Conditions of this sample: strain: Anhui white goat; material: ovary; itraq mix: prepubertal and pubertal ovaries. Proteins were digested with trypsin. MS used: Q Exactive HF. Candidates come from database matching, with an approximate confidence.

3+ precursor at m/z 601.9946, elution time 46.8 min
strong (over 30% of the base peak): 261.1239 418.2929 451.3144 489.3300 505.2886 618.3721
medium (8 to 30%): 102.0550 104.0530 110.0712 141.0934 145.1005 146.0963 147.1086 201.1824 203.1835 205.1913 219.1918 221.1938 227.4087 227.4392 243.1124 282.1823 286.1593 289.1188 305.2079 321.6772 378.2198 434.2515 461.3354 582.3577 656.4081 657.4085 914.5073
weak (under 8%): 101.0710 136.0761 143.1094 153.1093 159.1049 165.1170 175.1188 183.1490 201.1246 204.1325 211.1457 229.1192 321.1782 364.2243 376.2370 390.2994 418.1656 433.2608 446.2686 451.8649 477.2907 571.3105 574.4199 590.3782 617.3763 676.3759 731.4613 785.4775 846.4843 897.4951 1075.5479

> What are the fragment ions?
102.0550	E immonium
104.0530	M immonium
305.2079	intact tag
434.2515	b1
451.3144	y1
477.2907	a2
505.2886	b2
582.3577	y2
590.3782	a3
618.3721	b3
731.4613	b4
846.4843	b5
1075.5479	b7

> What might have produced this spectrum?
  (itraq8)-EAILDNDFMK(itraq8) | firm